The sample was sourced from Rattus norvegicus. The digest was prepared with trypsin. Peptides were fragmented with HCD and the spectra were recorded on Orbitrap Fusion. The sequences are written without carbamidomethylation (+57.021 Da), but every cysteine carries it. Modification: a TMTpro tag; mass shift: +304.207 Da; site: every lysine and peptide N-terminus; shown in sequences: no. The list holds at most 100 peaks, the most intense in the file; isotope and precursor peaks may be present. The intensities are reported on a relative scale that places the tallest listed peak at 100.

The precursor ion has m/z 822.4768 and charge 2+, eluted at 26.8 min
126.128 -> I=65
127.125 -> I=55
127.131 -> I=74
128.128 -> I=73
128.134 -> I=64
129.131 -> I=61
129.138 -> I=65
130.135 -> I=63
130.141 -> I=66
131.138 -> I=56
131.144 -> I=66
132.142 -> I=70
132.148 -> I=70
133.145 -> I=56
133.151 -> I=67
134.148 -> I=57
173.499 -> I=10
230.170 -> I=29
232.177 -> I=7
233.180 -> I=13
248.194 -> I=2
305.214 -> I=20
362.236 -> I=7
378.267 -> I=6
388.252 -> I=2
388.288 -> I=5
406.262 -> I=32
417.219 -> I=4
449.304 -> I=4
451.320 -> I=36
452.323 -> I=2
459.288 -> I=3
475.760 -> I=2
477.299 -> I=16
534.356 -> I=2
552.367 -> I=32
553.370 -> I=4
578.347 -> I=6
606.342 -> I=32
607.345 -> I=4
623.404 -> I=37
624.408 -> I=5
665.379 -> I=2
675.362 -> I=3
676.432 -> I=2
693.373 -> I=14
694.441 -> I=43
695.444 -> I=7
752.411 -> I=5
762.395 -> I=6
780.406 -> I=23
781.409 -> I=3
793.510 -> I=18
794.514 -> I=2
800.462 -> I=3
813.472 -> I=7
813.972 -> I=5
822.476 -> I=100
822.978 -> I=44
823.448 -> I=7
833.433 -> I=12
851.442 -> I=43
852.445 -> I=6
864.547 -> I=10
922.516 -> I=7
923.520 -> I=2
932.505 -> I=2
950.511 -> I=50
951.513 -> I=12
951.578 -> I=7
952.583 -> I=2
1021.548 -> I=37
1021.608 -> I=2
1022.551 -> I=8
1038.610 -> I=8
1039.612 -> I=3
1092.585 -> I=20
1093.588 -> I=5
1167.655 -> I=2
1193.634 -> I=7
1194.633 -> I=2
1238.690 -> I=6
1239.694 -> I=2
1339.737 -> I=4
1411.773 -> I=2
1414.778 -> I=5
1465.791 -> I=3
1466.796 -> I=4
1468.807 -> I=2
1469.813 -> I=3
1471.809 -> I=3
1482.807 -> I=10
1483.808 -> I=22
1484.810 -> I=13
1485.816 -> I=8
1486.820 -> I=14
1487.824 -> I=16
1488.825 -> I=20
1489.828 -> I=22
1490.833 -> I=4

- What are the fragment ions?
  451.320	y1
552.367	y2
623.404	y3
694.441	y4
793.510	y5
864.547	y6
951.578	y7
1038.610	y8
1167.655	y9
1238.690	y10
406.262	b1
477.299	b2
606.342	b3
693.373	b4
780.406	b5
851.442	b6
950.511	b7
1021.548	b8
1092.585	b9
1193.634	b10
534.356	y2-18
676.432	y4-18
388.252	y5-18^2+
459.288	b2-18
675.362	b4-18
762.395	b5-18
833.433	b6-18
932.505	b7-18
378.267	a1
449.304	a2
578.347	a3
665.379	a4
752.411	a5
823.448	a6
922.516	a7
813.472	parent-18^2+
822.476	parent^2+
305.214	intact tag
126.128	reporter
127.125	reporter
127.131	reporter
128.128	reporter
128.134	reporter
129.131	reporter
129.138	reporter
130.135	reporter
130.141	reporter
131.138	reporter
131.144	reporter
132.142	reporter
132.148	reporter
133.145	reporter
133.151	reporter
134.148	reporter
452.323	y1 M+1
553.370	y2 M+1
607.345	b3 M+1
624.408	y3 M+1
695.444	y4 M+1
781.409	b5 M+1
794.514	y5 M+1
813.972	parent-18^2+ M+1
822.978	parent^2+ M+1
852.445	b6 M+1
923.520	a7 M+1
951.513	b7 M+1
952.583	y7 M+1
1022.551	b8 M+1
1039.612	y8 M+1
1093.588	b9 M+1
1194.633	b10 M+1
1239.694	y10 M+1

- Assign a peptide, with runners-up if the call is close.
  TAESSAVAATK (0.99)

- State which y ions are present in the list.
  y1, y2, y3, y4, y5, y6, y7, y8, y9 and y10.